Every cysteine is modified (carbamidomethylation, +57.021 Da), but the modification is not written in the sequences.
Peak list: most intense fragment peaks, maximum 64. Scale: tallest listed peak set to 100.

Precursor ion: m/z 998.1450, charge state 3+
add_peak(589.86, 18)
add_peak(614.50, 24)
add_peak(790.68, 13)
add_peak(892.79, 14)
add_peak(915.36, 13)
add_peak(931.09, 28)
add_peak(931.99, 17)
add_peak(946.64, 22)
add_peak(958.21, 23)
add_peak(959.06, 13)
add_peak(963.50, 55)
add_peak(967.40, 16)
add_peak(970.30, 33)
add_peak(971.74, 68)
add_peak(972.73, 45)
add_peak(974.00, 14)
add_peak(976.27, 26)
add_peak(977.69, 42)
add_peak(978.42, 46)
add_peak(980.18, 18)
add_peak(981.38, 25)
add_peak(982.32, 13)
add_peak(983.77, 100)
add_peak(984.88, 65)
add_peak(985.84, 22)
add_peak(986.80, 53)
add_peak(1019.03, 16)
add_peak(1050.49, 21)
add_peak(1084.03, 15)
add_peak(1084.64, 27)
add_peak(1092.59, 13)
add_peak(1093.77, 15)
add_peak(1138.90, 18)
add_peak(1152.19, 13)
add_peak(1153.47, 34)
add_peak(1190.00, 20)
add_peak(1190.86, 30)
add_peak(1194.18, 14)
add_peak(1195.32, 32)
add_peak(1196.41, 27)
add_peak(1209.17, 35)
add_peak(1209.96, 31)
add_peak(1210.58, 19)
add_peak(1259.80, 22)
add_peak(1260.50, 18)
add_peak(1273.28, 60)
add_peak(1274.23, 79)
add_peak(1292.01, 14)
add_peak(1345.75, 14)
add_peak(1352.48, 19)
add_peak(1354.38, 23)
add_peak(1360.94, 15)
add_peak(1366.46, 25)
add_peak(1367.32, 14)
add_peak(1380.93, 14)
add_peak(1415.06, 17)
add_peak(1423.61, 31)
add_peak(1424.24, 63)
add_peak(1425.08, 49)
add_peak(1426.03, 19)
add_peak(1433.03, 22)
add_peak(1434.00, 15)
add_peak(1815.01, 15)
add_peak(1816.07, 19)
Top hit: unassigned

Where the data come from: The sample derives from Mus musculus. Sample conditions: strain: 4T1; material: extracellular vesicles; treatment: paclitaxel; time: 72 h; medium: EV-depleted medium with 5% FBS. The spectra were recorded on LTQ Orbitrap Elite. Low-resolution MS/MS; allow 0.5 m/z on fragment masses.